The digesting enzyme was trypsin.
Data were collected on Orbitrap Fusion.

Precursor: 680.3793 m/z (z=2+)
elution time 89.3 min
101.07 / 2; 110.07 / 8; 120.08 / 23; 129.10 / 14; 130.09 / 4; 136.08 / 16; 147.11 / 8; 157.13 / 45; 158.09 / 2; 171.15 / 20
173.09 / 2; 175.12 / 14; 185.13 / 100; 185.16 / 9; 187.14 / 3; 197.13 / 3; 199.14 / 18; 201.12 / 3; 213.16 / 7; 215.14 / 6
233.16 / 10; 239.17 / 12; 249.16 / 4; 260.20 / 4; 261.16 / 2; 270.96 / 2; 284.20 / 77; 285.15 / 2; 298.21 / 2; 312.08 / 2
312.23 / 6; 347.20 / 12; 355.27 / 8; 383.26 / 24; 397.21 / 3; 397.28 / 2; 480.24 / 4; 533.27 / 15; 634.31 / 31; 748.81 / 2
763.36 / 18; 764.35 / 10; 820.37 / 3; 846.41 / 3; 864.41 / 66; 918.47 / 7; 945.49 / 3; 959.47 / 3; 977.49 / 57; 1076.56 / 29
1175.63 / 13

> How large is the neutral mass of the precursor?
1358.744 Da, from (m/z − 1.00728) × 2.

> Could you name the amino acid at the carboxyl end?
Arginine, symbol R.

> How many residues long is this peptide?
13 amino acid residues.

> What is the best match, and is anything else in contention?
AIVVLTETGETAR (confident, 99%)

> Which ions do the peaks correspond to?
b2	185.13
b3	284.20
y8	864.41
y9	977.49
a2	157.13
y6	634.31
y10	1076.56
b4	383.26
internal-VV-CO	171.15
y7	763.36
internal-VV	199.14
y5	533.27
y1	175.12
y11	1175.63
y3	347.20
internal-IV-CO	185.16
a4	355.27
internal-IV	213.16
internal-LT	215.14
internal-IVV	312.23
y9-H2O(2+)	480.24
internal-LT-CO	187.14
internal-LT-H2O	197.13
internal-TA	173.09
y1-NH3	158.09

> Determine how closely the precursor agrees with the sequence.
The error is +2.6 ppm, given a calculated m/z of 680.3775.

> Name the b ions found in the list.
b2, b3 and b4.

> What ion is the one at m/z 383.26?
Identity of m/z 383.26: b4 - the first 4 residues (AIVV), charge 1+.

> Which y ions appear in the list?
y1, y3, y5, y6, y7, y8, y9, y10 and y11.